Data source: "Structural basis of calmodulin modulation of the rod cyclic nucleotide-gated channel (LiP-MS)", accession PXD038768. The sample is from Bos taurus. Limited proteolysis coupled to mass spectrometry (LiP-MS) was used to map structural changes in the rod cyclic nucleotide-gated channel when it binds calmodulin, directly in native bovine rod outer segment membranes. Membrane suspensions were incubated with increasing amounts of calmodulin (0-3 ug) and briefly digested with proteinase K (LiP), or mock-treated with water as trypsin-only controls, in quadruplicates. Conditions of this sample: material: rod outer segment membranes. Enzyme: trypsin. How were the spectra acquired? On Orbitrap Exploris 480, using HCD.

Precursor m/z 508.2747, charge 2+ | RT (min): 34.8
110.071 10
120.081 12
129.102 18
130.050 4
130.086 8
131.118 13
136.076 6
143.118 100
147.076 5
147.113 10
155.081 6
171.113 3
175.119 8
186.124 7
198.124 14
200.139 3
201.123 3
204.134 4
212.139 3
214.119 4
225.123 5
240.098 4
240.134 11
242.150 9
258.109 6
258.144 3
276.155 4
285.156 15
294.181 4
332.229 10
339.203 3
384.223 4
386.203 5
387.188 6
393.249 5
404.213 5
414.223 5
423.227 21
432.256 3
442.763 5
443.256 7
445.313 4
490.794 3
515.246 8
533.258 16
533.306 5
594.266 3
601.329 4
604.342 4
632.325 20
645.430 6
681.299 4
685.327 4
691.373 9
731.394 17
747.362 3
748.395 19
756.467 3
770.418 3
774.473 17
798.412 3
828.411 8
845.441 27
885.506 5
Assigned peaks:
129.102: y1-18
130.086: y1-17
143.118: a1
147.113: y1
171.113: b1
186.124: internal-NV-28
214.119: internal-NV
240.098: internal-EQ-18
258.109: internal-EQ
258.144: y2-18
276.155: y2
285.156: b2
384.223: b3
386.203: y3-18
387.188: y3-17
404.213: y3
515.246: y4-18
533.258: y4
632.325: y5
731.394: y6
828.411: y7-17
845.441: y7
Leading candidate: (cam)-LNVVEQEK 90%
Modified residues: carbamidomethylation on the N-terminus; Calculated mass: 1014.5346 Da; Precursor error: +0.3 ppm; Explained intensity: 51%; Bonds covered: 7 of 7; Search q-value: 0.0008; Organism: Bos taurus; Neutral mass: 1014.535 Da